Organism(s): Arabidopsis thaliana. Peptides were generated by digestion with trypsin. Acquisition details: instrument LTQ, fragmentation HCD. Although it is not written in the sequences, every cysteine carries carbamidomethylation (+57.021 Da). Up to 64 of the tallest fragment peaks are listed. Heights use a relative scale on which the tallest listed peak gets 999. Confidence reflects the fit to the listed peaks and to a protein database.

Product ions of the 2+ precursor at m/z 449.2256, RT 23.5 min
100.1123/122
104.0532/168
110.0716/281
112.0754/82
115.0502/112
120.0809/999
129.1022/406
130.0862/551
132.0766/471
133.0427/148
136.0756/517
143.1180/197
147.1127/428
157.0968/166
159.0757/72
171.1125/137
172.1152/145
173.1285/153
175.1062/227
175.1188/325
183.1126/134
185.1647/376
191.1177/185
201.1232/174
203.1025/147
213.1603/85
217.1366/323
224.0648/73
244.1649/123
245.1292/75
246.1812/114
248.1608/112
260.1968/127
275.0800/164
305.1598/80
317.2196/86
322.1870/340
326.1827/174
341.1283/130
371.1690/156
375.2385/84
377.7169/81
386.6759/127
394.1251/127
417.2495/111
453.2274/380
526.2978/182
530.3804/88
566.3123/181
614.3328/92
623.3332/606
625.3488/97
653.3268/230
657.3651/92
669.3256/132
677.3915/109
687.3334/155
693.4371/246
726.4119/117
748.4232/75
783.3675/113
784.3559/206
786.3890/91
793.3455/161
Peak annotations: y1-NH3 = 130.09, immonium Y = 136.08, y1 = 147.11, y1-H2O = 129.10, y6 = 784.36, a2 = 201.12, immonium M = 104.05, y5 = 669.33, y2 = 260.20
Sequence: LDDYMLK, probability 95%
Formula: C40H64N8O13S | Error: +5.9 ppm | Bonds covered: 4 of 6 | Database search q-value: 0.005 | Neutral mass: 896.437 Da | Order taken from the database: D3-M5